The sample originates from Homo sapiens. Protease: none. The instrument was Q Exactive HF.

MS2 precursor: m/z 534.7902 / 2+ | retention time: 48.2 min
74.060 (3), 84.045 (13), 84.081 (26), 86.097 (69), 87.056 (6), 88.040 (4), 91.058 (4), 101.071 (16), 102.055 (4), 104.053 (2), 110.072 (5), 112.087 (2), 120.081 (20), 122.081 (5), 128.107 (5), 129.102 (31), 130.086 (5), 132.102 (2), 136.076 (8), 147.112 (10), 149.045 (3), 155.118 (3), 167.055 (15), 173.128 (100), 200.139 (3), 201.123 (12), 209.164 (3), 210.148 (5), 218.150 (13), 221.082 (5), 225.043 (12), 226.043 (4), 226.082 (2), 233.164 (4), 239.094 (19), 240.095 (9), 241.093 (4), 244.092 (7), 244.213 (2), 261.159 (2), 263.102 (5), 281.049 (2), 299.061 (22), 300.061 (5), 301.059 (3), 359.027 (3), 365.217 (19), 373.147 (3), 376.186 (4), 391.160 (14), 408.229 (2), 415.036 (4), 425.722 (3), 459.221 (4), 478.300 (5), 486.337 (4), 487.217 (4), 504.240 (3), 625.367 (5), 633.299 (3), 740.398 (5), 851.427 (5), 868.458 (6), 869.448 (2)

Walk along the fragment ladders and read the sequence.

Precursor (2+) at m/z 534.7902: neutral mass 1067.566 Da.

The y series is read from the C-terminus and starts from water plus a proton (19.018):
y1 147.112: +128.094 = K
y2 218.150: +71.038 = A
y3 365.217: +147.067 = F
y4 478.300: +113.083 = L/I
y5 625.367: +147.067 = F
y6 740.398: +115.031 = D
y7 868.458: +128.060 = Q
How far from the last y ion to MH+? 200.12 = a gap, perhaps L/I + S, or T + V

We read the b series from the N-terminus, starting from a proton (1.007):
b2 201.123: +200.116 = a gap, perhaps L/I + S, or T + V
b? 851.427: +650.304 = a gap, left open
Taking water and the last b ion from MH+ leaves 199.14 = a gap, perhaps A + K

So far the sequence reads (200.116 Da)QDFLFAK, with masses in place of the unread parts. Read L as L or I.

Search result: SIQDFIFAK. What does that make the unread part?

- SI: calculated 200.116, observed 200.116
Calculated mass 1067.565 Da; observed 1067.566 Da.

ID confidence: 99%
Peak identities: immonium Q-NH3 at 84.045 | immonium K-NH3 at 84.081 | immonium L/I at 86.097 | immonium D at 88.040 | immonium Q at 101.071 | immonium F at 120.081 | y1-H2O at 129.102 | y1-NH3 at 130.086 | y1 at 147.112 | a2 at 173.128 | y2-H2O at 200.139 | b2 at 201.123 | y2 at 218.150 | FI-CO internal at 233.164 | QD internal at 244.092 | FI internal at 261.159 | DF internal at 263.102 | y3 at 365.217 | DFI internal at 376.186 | QDF internal at 391.160 | FIF internal at 408.229 | y7-H2O^2 at 425.722 | y4 at 478.300 | IQDF internal at 504.240 | y5 at 625.367 | y6 at 740.398 | b7 at 851.427 | y7 at 868.458